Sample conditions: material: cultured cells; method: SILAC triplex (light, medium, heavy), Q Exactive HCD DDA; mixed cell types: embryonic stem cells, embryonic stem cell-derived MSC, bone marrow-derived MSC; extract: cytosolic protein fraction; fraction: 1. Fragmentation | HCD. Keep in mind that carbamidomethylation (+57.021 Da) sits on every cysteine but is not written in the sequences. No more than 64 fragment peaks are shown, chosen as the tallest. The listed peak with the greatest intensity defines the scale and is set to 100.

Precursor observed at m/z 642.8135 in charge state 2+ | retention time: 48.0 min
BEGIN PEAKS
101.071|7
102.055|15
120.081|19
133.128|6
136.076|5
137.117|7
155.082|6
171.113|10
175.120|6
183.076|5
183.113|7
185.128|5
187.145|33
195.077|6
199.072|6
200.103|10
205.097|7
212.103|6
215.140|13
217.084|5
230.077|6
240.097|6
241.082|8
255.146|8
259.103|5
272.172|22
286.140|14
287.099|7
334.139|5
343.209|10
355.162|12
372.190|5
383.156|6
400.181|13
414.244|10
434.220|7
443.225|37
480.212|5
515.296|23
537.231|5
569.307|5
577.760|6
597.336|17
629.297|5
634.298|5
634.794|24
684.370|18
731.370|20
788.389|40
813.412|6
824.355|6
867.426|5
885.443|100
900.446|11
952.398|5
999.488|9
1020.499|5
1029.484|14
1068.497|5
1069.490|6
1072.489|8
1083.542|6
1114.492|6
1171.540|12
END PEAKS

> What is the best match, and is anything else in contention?
IGDNPGSETAAPR, almost certain

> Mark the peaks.
  102.055 imm. E
  155.082 internal PG
  171.113 b2
  175.120 y1
  199.072 internal SE-H2O
  212.103 internal NP
  217.084 internal SE
  230.077 internal DN
  255.146 y2-NH3
  272.172 y2
  286.140 b3
  287.099 internal GDN
  343.209 y3
  372.190 a4
  383.156 b4-NH3
  400.181 b4
  414.244 y4
  434.220 y9-H2O++
  443.225 y9++
  480.212 b5-NH3
  515.296 y5
  537.231 b6-NH3
  577.760 y12-NH3++
  634.298 prec-NH3++
  731.370 y7
  788.389 y8
  867.426 y9-H2O
  885.443 y9
  999.488 y10
  1171.540 y12

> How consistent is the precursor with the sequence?
The calculated m/z equals 642.8126; accordingly, the error equals +1.4 ppm.

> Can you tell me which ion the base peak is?
The peak at m/z 885.443 is assigned to y9, which represents the last 9 residues (PGSETAAPR), charge 1+.

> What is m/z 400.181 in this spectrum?
m/z 400.181 = b4; the first 4 residues (IGDN), charge 1+.

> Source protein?
Lipopolysaccharide-responsive and beige-like anchor protein (LRBA, P50851), residues 2678 to 2690.